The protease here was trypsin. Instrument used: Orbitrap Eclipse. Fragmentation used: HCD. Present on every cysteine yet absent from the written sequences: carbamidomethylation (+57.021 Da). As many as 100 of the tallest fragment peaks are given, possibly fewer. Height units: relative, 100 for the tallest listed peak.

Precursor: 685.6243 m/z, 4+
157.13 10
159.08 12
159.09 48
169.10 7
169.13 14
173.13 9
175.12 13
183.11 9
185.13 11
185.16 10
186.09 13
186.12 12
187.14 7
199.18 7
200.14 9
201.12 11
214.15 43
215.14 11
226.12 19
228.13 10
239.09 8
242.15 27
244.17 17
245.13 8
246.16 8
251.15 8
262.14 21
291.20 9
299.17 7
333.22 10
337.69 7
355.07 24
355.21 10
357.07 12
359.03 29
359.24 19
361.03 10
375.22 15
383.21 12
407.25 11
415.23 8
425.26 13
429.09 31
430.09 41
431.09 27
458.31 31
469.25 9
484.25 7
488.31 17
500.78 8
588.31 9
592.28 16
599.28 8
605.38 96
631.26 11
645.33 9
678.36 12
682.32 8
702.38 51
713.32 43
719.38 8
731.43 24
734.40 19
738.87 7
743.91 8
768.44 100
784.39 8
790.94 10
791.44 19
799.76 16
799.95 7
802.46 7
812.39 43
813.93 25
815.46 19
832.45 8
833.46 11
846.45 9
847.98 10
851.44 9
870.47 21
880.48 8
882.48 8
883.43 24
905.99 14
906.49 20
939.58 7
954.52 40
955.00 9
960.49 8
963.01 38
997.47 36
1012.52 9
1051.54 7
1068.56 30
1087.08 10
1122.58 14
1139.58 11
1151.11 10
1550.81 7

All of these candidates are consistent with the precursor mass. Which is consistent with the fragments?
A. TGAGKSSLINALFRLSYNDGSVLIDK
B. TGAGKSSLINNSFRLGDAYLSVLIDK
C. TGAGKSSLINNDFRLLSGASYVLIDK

A, TGAGKSSLINALFRLSYNDGSVLIDK. Matched b and y ions: 15 for A, 9 for B and 10 for C.

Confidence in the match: confident, 99%
Ion assignments:
ion	m/z
y2	262.14
y3	375.22
y4	488.31
y7	731.43
y8	846.45
y9	960.49
y14^2	813.93
y15^2	870.47
y16^2	905.99
y17^2	963.01
b2	159.08
b5	415.23
b8	702.38
b9	815.46
b11^2	500.78
b6-H2O	484.25
b16-H2O^2	799.95
int GAG	186.09
int INA	299.17
y16^2 13C	906.49